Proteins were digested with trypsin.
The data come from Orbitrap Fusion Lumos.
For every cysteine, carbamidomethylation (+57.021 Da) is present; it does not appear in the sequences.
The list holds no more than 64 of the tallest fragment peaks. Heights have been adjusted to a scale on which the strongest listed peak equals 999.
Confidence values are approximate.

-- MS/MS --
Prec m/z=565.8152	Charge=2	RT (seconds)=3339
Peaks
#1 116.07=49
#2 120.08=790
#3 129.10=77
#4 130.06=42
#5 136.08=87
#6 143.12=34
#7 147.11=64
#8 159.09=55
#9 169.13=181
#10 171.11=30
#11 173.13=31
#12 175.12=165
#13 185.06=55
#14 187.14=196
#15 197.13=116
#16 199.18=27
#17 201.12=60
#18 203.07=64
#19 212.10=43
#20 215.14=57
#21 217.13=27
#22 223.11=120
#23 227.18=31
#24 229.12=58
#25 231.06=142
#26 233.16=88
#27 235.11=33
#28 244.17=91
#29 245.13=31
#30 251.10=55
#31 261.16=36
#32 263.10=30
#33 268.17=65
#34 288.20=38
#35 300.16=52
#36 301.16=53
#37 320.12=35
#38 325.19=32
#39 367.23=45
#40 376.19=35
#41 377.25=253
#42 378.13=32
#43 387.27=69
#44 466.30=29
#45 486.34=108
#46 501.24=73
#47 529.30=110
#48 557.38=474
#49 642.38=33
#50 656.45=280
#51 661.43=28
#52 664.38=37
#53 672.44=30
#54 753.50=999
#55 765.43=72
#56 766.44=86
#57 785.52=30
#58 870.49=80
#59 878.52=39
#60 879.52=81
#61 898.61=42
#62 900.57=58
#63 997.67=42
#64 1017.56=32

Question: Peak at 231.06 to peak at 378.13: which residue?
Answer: Delta = 147.07; match: phenylalanine (F) (residue mass 147.07).

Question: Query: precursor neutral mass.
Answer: 1129.616 Da. Working: subtract the proton mass 1.00728 from the m/z, then multiply by 2.

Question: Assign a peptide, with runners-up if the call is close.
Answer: DDFPIGVVLR [confident]

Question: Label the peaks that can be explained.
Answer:
753.50: y7
120.08: immonium F
656.45: y6
377.25: y7++
175.12: y1
231.06: b2
486.34: y4
387.27: y3
268.17: int. PIG
203.07: a2
900.57: y8
367.23: int. PIGV
288.20: y2
143.12: int. IG-CO
235.11: int. DF-CO
378.13: b3
245.13: int. FP
171.11: int. IG
263.10: int. DF
466.30: int. PIGVV
217.13: int. FP-CO

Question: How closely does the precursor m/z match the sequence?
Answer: The computed m/z is 565.8139; the error is therefore +2.4 ppm.

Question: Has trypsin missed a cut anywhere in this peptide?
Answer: No.